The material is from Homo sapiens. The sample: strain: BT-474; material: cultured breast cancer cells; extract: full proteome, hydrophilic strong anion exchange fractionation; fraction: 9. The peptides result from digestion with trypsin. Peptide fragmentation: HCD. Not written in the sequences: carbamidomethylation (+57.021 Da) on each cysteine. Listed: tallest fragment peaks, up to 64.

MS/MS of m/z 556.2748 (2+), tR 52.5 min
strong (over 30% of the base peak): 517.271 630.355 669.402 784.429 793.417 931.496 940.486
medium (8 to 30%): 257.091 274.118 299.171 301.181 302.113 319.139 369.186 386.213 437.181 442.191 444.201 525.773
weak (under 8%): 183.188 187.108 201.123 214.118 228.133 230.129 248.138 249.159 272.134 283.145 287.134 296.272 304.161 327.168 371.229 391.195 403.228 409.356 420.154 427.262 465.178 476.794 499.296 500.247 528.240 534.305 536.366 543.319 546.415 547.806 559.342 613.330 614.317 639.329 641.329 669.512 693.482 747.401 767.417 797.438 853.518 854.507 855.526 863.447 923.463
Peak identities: y2 +ER at 304.161, y3 +V at 403.228, y4 +N at 517.271, y5 +I at 630.355, y6 +Y at 793.417, y7 +F at 940.486, b2 +[Carbamyl]-QF at 319.139, y2-NH3 at 287.134, y4-NH3 at 500.247, y5-NH3 at 613.330, y7-NH3 at 923.463, b2-NH3 at 302.113, b3-NH3 at 465.178, int(YIN) at 391.195
Potential peptides:
1) [Carbamyl]-QFYINVER, fairly confident, 90%
Modifications: carbamylation on the N-terminus
Monoisotopic mass: 1110.5458 Da
Intensity explained: 40%
Bond coverage: 6 of 7